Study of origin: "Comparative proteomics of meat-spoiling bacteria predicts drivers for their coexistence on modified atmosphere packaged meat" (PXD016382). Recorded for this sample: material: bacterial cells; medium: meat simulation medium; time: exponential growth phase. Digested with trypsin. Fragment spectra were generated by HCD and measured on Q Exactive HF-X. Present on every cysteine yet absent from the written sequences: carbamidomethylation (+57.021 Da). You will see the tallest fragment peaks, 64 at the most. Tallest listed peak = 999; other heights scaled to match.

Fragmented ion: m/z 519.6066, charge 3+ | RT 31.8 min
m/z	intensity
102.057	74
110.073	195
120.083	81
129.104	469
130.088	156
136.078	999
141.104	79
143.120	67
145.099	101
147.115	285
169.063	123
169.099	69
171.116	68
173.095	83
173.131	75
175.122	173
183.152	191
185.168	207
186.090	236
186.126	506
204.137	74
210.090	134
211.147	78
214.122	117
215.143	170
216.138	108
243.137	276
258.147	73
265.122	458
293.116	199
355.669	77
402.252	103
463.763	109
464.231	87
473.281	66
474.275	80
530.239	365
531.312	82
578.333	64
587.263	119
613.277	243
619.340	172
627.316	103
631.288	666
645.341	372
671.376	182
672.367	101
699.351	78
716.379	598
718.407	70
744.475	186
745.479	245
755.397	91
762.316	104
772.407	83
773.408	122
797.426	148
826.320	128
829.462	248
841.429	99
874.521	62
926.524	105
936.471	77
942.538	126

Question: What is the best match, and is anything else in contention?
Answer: RNGSDTPLANENIR - 0.99

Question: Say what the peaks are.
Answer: 175.122: y1, 402.252: y3, 645.341: y5, 716.379: y6, 829.462: y7, 926.524: y8, 463.763: y8^2, 530.239: b5, 631.288: b6, 841.429: b8, 699.351: y6-17, 613.277: b6-18, 355.669: b7-18^2, 102.057: imm(E)